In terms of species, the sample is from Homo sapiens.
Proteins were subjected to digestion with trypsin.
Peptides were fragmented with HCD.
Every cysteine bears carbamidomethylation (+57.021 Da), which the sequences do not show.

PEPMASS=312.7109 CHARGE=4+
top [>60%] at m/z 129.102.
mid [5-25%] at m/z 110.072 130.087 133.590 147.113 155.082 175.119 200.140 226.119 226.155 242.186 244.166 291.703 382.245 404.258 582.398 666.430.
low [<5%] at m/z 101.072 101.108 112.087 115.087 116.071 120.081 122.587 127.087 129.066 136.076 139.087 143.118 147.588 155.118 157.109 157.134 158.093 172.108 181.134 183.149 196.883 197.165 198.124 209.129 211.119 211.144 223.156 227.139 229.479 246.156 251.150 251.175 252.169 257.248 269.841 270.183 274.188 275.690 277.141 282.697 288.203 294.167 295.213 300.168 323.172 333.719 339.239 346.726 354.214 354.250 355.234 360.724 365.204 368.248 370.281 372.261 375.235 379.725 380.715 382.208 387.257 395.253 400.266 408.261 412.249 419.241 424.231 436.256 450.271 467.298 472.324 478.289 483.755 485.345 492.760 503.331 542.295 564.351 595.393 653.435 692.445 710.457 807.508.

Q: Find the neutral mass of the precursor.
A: 1246.814 Da, obtained as 4 × (m/z − 1.00728).

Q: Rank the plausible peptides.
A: AKLKPGAPLKPK
How sure: very strong
Next best: nothing close

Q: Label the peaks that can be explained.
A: 101.108 [immonium K] | 122.587 [y2^2] | 129.102 [y1-H2O] | 130.087 [y1-NH3] | 147.113 [y1] | 200.140 [b2] | 226.119 [internal-PGA] | 226.155 [y2-H2O] | 227.139 [y2-NH3] | 244.166 [y2] | 269.841 [y8^3] | 291.703 [y5^2] | 295.213 [b3-H2O] | 323.172 [internal-PGAP] | 333.719 [b7^2] | 339.239 [internal-LKP] | 354.214 [internal-KPGA] | 354.250 [y3-H2O] | 355.234 [y3-NH3] | 370.281 [internal-KLK] | 372.261 [y3] | 382.245 [b8^2] | 404.258 [y8^2] | 436.256 [internal-PGAPL] | 485.345 [y4] | 564.351 [internal-PGAPLK] | 582.398 [y5] | 595.393 [b6] | 653.435 [y6] | 666.430 [b7] | 710.457 [y7] | 807.508 [y8]

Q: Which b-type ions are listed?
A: b2, b6, b7 and b8.

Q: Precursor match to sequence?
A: m/z (calc) = 312.7104; error = +1.6 ppm.

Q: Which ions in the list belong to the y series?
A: y1, y2, y3, y4, y5, y6, y7 and y8.

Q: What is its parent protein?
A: Filamin-B (FLNB, O75369), residues 240 to 251.